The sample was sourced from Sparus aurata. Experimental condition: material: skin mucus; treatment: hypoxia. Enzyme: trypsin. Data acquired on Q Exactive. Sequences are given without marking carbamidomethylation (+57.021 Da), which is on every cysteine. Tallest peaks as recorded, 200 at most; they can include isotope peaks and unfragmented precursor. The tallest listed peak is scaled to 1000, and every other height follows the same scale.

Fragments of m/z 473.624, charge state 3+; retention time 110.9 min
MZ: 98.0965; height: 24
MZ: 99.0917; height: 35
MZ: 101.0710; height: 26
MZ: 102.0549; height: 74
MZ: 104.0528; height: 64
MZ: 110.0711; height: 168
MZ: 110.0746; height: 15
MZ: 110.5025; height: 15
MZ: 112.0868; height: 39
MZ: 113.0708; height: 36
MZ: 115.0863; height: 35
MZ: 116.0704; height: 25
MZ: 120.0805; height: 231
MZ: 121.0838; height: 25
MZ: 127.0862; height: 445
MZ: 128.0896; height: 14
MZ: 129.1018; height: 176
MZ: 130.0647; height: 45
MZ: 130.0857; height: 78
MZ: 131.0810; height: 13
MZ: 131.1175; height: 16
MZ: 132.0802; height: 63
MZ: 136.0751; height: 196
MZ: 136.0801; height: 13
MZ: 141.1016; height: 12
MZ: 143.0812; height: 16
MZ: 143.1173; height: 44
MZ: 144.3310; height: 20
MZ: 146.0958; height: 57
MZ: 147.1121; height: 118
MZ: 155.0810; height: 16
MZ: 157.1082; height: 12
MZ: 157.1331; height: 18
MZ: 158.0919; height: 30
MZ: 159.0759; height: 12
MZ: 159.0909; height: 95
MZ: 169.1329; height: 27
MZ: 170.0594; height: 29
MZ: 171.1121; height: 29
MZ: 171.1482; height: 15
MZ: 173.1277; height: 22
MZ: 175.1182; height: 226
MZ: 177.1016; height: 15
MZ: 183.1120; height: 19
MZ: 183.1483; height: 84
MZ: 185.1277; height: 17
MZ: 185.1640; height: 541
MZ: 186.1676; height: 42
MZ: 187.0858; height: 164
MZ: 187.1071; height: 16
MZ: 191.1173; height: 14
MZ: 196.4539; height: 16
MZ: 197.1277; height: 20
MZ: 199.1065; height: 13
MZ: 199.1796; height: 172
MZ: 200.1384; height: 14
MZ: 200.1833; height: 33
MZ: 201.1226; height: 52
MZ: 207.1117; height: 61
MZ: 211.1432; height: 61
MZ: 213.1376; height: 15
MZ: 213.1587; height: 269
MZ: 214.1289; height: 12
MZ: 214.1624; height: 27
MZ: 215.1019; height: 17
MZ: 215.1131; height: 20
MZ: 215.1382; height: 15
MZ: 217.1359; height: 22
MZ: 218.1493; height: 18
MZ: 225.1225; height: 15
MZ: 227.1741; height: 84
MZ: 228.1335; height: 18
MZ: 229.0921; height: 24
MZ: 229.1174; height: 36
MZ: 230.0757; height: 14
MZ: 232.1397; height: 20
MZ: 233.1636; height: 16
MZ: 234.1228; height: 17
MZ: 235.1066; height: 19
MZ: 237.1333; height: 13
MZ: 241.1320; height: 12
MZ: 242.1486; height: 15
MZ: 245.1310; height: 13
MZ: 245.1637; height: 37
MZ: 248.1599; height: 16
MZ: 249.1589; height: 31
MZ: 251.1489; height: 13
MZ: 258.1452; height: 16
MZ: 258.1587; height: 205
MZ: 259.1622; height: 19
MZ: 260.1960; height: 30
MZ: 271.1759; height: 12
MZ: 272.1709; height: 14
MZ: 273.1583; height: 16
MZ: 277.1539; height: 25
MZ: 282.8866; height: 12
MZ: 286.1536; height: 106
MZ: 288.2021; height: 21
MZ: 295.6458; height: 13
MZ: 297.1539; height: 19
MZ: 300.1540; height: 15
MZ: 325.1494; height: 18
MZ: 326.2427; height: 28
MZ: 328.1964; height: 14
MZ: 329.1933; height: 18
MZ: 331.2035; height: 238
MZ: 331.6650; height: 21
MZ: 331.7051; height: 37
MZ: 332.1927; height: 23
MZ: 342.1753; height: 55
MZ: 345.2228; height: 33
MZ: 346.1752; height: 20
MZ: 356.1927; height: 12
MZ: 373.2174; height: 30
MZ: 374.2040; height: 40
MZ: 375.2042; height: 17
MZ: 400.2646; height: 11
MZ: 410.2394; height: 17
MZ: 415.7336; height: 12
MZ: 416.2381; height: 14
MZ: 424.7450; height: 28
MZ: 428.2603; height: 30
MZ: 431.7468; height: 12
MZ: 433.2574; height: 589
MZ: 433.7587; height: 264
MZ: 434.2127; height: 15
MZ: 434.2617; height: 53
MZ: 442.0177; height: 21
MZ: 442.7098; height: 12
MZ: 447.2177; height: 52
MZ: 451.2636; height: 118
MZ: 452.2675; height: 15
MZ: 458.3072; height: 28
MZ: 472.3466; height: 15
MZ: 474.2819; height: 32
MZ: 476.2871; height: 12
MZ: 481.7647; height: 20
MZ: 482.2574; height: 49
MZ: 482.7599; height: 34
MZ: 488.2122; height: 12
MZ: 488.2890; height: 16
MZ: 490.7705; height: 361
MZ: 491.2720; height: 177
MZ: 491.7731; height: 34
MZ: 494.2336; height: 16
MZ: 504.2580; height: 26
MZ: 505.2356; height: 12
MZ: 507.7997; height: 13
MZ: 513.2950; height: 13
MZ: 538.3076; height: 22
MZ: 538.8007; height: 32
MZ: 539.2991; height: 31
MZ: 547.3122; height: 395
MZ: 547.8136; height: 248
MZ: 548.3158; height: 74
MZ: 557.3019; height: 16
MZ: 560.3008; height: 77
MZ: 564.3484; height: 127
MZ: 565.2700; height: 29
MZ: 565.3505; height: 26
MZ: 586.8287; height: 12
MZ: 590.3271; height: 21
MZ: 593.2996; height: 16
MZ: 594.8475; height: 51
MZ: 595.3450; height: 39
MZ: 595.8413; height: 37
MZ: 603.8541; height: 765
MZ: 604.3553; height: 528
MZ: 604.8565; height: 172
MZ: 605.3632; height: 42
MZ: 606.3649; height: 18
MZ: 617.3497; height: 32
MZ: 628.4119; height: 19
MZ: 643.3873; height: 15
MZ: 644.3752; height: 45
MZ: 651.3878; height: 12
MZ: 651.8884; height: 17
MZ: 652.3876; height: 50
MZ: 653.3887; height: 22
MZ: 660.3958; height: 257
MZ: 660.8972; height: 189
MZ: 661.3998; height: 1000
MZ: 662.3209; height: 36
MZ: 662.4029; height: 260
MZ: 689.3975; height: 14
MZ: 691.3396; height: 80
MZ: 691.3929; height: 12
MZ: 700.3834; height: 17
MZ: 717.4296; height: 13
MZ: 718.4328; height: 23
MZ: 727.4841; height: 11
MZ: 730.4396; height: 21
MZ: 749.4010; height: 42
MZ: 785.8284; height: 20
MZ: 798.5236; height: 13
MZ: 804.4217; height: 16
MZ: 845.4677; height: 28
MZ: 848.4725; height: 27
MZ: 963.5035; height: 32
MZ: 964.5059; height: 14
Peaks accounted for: immonium H (110.0711) | immonium R-NH3 (112.0868) | internal LG-CO (143.1173) | y1-H2O (157.1082) | y1-NH3 (158.0919) | internal LG (171.1121) | y1 (175.1182) | a2 (185.1640) | a2 13C (186.1676) | internal LL-CO (199.1796) | internal LL-CO 13C (200.1833) | internal LD-CO (201.1226) | b2 (213.1587) | y2-H2O (214.1289) | b2 13C (214.1624) | y2-NH3 (215.1131) | internal LL (227.1741) | internal LD (229.1174) | y2 (232.1397) | internal HL (251.1489) | b3 (326.2427) | y3-NH3 (328.1964) | y3 (345.2228) | y8-NH3^2+ (424.7450) | y8^2+ (433.2574) | y8^2+ 13C (433.7587) | y8^2+ 13C2 (434.2617) | y4 (458.3072) | y9-H2O^2+ (481.7647) | y9-NH3^2+ (482.2574) | y9-NH3^2+ 13C (482.7599) | y9^2+ (490.7705) | y9^2+ 13C (491.2720) | y9^2+ 13C2 (491.7731) | y10-H2O^2+ (538.3076) | y10-NH3^2+ (538.8007) | y10-NH3^2+ 13C (539.2991) | y10^2+ (547.3122) | y10^2+ 13C (547.8136) | y10^2+ 13C2 (548.3158) | y11-H2O^2+ (594.8475) | y11-H2O^2+ 13C (595.3450) | y11-H2O^2+ 13C2 (595.8413) | y11^2+ (603.8541) | y11^2+ 13C (604.3553) | y11^2+ 13C2 (604.8565) | y11^2+ 13C3 (605.3632) | y12-H2O^2+ (651.3878) | y12-NH3^2+ (651.8884) | y6 (652.3876) | y6 13C (653.3887) | y12^2+ (660.3958) | y12^2+ 13C (660.8972) | y9-NH3 (963.5035) | y9-NH3 13C (964.5059)
Candidates:
- VLLLDGRGHLLGR, probability 99%
Mods: none | Chemical formula: C63H111N21O16 | Share of listed intensity explained: 50% | Protein match: Large ribosomal subunit protein uL13 (RPL13A, A0A671TW57) | Location: 25-37 | Taxon: Sparus aurata | Precursor neutral mass: 1417.850 Da | Residues the ladder does not order: G6-R7, G8-H9
Another precursor seems to contribute: INGGIYLMIDNAK (3+, m/z 474.59): y1 (147.1121) | y2 (218.1493) | b2 (228.1335) | y3 (332.1927) | b4 (342.1753) | y4 (447.2177) | y5 (560.3008) | y6 (691.3396) | y7 (804.4217)